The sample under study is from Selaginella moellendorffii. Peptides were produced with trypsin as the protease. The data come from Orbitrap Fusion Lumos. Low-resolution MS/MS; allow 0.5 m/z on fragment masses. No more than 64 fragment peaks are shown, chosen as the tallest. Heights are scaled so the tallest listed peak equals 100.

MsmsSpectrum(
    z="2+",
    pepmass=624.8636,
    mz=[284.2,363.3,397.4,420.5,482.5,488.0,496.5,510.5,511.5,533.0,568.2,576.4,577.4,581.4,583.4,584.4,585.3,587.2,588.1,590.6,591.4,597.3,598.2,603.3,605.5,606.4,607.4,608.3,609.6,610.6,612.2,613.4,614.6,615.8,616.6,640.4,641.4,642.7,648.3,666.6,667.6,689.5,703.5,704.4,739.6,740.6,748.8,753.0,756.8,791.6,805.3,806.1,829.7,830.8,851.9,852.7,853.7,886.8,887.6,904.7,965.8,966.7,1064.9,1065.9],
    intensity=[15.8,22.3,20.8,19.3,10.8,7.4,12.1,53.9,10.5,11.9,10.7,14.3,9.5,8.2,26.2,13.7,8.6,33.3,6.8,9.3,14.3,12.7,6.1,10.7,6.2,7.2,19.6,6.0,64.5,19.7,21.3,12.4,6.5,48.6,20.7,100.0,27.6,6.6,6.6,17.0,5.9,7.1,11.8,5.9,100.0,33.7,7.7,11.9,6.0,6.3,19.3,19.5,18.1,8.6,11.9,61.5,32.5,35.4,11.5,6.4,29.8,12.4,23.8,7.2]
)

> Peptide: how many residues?
Its length is 12 residues.

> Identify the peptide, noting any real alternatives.
LAVLIVGYGSEK, 99%

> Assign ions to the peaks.
284.2 b3
363.3 y3
397.4 b4
420.5 y4
482.5 a5
510.5 b5
511.5 b5 13C
533.0 y10++
583.4 y5
609.6 b6
610.6 b6 13C
615.8 parent-H2O++
640.4 y6
641.4 y6 13C
666.6 b7
667.6 b7 13C
739.6 y7
740.6 y7 13C
829.7 b8
830.8 b8 13C
852.7 y8
853.7 y8 13C
886.8 b9
887.6 b9 13C
965.8 y9
966.7 y9 13C
1064.9 y10
1065.9 y10 13C